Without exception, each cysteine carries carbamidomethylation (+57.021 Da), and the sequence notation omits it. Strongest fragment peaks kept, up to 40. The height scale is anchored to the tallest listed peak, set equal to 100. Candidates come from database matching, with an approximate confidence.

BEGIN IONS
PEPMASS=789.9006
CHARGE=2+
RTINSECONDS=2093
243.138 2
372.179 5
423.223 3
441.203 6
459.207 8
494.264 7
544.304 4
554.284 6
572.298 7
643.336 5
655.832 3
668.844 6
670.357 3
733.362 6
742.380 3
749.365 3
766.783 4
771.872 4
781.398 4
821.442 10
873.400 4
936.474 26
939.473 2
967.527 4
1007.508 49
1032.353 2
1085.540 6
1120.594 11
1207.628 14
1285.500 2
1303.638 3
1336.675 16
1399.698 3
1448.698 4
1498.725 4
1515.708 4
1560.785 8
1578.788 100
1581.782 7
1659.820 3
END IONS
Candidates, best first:
#1 IEESLADDLVAFEK | 99%
Chemical formula: C70H111N15O26; Theoretical neutral mass: 1577.7825 Da; Backbone bonds with an ion: 11 of 13; Precursor neutral mass: 1577.787 Da; Order taken from the database: L9-V10, E13-K14
Peak assignments:
243.138  b2
372.179  b3
423.223  y3
441.203  b4-H2O
459.207  b4
494.264  y4
544.304  a5
554.284  b5-H2O
572.298  b5
643.336  b6
668.844  y12^2
733.362  y13^2
781.398  parent-NH3^2
821.442  y7
873.400  b8
936.474  y8
1007.508  y9
1085.540  b10
1120.594  y10
1207.628  y11
1303.638  b12
1336.675  y12
1448.698  y13-NH3

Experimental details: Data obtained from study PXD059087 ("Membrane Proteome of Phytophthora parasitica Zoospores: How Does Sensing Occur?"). Sample origin: Phytophthora nicotianae. Sample details: material: zoospore flagella membrane fraction; time: zoospore stage; medium: V8 liquid medium, then 2% water agar for 7 days, zoospores released in water; extract: membrane-enriched (Mem-PER), SDS-PAGE gel band in-gel tryptic digest. Digestion: trypsin. Spectrometer: timsTOF Pro.